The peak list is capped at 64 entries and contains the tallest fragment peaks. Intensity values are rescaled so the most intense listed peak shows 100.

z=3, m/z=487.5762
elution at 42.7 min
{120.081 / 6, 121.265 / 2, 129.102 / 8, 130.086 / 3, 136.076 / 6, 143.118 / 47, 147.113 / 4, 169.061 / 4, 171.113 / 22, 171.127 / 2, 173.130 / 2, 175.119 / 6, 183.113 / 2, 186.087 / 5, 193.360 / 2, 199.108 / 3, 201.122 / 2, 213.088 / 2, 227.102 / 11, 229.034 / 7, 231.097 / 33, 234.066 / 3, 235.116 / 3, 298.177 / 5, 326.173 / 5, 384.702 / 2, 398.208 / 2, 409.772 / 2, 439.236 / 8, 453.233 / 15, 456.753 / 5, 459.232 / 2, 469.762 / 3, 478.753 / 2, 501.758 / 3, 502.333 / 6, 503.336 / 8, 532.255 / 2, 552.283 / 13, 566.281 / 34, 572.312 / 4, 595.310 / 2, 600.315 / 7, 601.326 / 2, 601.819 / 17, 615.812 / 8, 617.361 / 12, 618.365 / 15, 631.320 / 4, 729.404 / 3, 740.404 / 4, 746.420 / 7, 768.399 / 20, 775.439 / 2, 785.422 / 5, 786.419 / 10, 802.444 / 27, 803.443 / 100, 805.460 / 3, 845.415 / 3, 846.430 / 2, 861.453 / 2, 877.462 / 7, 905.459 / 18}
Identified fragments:
231.097 y_2 +PD
600.315 b_6
768.399 b_8 +PA
384.702 b_8^2+
905.459 b_9 +H
453.233 b_9^2+
501.758 b_10^2+ +P
566.281 b_11^2+ +E
615.812 b_12^2+ +V
213.088 y_2-H2O
572.312 a_6
740.404 a_8
877.462 a_9
326.173 int. PEV
532.255 int. PAHPE
631.320 int. PAHPEV
Possible sequences:
1) RGESGLPAHPEVPD, good, 90%
Modifications: none | Chemical formula: C62H97N19O22 | Monoisotopic mass: 1459.7056 Da | Explained intensity: 29% | Bond coverage: 6 of 13 | Species: Homo sapiens | Precursor neutral mass: 1459.707 Da | Residues the ladder does not order: R1-L6, P7-A8, P13-D14

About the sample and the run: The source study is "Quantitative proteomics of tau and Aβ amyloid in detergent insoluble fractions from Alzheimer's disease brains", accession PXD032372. Sample: Homo sapiens. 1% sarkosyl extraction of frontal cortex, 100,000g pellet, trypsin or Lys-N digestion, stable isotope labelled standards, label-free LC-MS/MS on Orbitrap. Conditions of this sample: material: frontal cortex; clinical group: Alzheimer's disease. Proteins were proteolysed with trypsin. The instrument in this experiment was Orbitrap Eclipse; ions were fragmented by HCD.